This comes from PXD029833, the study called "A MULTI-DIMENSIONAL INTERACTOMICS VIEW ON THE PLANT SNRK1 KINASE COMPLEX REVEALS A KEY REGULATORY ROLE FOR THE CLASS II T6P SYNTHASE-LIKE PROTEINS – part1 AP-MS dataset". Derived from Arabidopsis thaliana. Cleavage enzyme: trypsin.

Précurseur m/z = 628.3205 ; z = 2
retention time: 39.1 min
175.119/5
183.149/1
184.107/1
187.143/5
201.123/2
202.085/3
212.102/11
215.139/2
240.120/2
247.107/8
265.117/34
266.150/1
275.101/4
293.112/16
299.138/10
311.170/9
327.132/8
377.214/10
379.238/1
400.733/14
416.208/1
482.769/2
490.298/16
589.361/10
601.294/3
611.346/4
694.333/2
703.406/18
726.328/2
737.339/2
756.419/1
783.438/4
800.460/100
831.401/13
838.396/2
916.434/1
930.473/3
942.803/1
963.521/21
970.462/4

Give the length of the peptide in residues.
10 residues long.

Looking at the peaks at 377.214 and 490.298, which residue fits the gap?
Observed difference: 113.084. Matching residue: leucine or isoleucine (L/I). Residue mass: 113.084.

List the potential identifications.
EYYPNVITTR (99%)

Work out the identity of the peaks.
y1 (175.119), y3 (377.214), y4 (490.298), y5 (589.361), y6 (703.406), y7 (800.460), y7++ (400.733), y8 (963.521), b2 (293.112), y7-NH3 (783.438), b2-H2O (275.101), a2 (265.117), int. PN-CO (184.107), int. IT-CO (187.143), int. PN (212.102), int. IT (215.139), int. YY-CO (299.138), int. PNV (311.170), int. YY (327.132)

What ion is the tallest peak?
Ion: y7. m/z: 800.460. Corresponds to the last 7 residues (PNVITTR), charge 1+.

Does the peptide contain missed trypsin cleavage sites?
None.